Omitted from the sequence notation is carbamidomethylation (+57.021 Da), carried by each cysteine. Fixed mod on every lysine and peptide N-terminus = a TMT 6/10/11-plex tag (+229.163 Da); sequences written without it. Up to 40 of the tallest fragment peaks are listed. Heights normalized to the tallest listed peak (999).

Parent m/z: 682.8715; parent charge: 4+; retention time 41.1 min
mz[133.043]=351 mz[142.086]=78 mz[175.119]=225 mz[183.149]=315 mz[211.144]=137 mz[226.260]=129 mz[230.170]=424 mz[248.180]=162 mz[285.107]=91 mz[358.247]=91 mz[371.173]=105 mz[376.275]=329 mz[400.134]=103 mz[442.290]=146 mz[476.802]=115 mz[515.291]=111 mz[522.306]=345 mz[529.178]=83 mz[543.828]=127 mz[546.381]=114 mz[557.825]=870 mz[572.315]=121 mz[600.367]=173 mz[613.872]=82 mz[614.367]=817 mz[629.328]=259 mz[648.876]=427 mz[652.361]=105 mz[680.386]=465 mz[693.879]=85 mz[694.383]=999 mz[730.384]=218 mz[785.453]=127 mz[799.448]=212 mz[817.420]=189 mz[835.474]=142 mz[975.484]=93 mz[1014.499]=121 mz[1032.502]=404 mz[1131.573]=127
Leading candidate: AGKPACALCPLVGGTSTGGPATAR (prob. 0.99)
Modified residues: only the fixed ones; Chemical formula: C110[13C]8H200N32[15N]2O35S2; Mass error: +0.1 ppm; Share of listed intensity explained: 67%; Bonds covered: 14 of 23; Protein match: E3 ubiquitin-protein ligase TRIM56 (TRIM56, Q9BRZ2); Protein's organism: Homo sapiens; Precursor neutral mass: 2727.457 Da
Identified fragments: 694.383 (b9^2); 557.825 (b7^2); 614.367 (b8^2); 230.170 (whole tag); 1032.502 (y12); 133.043 (Imm-C(cam)); 522.306 (b6^2); 183.149 (int. PL-CO); 175.119 (y1); 730.384 (y8); 799.448 (b11^2); 817.420 (y9); 442.290 (b5^2); 211.144 (int. PL); 1131.573 (y13); 572.315 (y6); 1014.499 (y12-H2O); 515.291 (y5); 371.173 (int. LCP); 975.484 (y11); 358.247 (b3^2)

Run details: The biological material was derived from Homo sapiens. Experimental condition: strain: SaOS-2; material: osteosarcoma cells; tmt mix: MST4 overexpression and empty vector control, three replicates each. enzyme=trypsin. Instrument: Orbitrap Fusion, HCD.